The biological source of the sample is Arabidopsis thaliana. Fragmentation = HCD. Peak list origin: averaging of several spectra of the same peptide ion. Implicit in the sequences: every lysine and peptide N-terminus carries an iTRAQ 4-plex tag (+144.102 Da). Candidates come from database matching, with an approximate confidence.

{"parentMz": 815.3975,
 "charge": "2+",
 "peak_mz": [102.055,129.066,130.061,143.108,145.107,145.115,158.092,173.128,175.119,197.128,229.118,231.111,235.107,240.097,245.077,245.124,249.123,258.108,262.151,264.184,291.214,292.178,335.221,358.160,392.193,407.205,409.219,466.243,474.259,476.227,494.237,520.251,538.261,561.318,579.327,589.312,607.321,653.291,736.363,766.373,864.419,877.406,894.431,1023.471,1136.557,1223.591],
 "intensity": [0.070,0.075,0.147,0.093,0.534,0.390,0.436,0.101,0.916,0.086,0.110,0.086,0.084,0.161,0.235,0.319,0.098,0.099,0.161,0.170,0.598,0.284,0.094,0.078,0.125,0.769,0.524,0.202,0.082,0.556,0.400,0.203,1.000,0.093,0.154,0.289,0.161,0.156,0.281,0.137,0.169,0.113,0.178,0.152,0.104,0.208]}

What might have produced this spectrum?
#1 FDSLEQLDEFSR (0.99)

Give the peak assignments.
y1 = 175.119 | y2 = 262.151 | y3 = 409.219 | y4 = 538.261 | y5 = 653.291 | y6 = 766.373 | y7 = 894.431 | y8 = 1023.471 | y9 = 1136.557 | y10 = 1223.591 | b1 = 292.178 | b2 = 407.205 | b3 = 494.237 | b4 = 607.321 | b5 = 736.363 | b6 = 864.419 | y1-17 = 158.092 | y2-17 = 245.124 | y3-17 = 392.193 | y4-18 = 520.251 | y7-17 = 877.406 | b3-18 = 476.227 | b4-18 = 589.312 | a1 = 264.184 | a3 = 466.243 | a4 = 579.327 | LD internal = 229.118 | FS internal = 235.107 | EQ-18 internal = 240.097 | DE internal = 245.077 | EQ internal = 258.108 | LDE internal = 358.160 | imm(E) = 102.055 | tag ion = 145.107

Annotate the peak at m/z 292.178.
Ion: b1. m/z: 292.178. Corresponds to the first residue (F), charge 1+.